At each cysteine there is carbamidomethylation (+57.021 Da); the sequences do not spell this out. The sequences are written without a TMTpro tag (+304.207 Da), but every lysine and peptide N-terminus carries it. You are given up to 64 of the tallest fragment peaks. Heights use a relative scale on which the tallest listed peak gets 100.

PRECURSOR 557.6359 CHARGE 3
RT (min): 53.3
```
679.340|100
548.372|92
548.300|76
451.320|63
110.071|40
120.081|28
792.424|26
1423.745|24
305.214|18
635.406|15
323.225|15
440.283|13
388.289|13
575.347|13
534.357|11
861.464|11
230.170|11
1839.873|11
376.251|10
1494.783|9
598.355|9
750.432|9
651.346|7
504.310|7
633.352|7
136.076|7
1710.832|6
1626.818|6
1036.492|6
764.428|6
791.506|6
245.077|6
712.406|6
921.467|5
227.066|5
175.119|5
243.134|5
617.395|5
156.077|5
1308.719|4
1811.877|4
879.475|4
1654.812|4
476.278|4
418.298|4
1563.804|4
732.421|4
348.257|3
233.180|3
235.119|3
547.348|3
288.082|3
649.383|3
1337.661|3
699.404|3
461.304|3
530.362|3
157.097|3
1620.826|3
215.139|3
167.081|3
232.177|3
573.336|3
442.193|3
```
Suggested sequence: AGDMLEDSPK
How sure: 99%
PTMs: only the fixed ones
Calculated monoisotopic mass: 1669.8842 Da
Mass error: +1.0 ppm
Cleavages seen: 8 of 9
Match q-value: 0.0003
Organism: Rattus norvegicus
Precursor neutral mass: 1669.886 Da
Order not shown by the fragments: G2-D3
Ions assigned: [(215.139, "int(LE-CO)"), (227.066, "int(ED-H2O)"), (243.134, "int(LE)"), (245.077, "int(ED)"), (305.214, "intact tag"), (348.257, "a1"), (376.251, "b1"), (451.320, "y1"), (530.362, "y2-H2O"), (548.300, "b3"), (548.372, "y2"), (617.395, "y3-H2O"), (635.406, "y3"), (651.346, "a4"), (679.340, "b4"), (732.421, "y4-H2O"), (750.432, "y4"), (764.428, "a5"), (792.424, "b5"), (861.464, "y5-H2O"), (879.475, "y5"), (921.467, "b6"), (1036.492, "b7")]

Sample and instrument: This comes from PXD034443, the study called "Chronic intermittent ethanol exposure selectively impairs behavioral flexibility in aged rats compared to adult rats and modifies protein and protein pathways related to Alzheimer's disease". Organism of origin: Rattus norvegicus. The sample: material: hippocampus; time: young adult (8 weeks old at start); tmt mix: ethanol gavage and water gavage rats; fraction: 17. The enzyme used for digestion was trypsin. MS used: Q Exactive HF.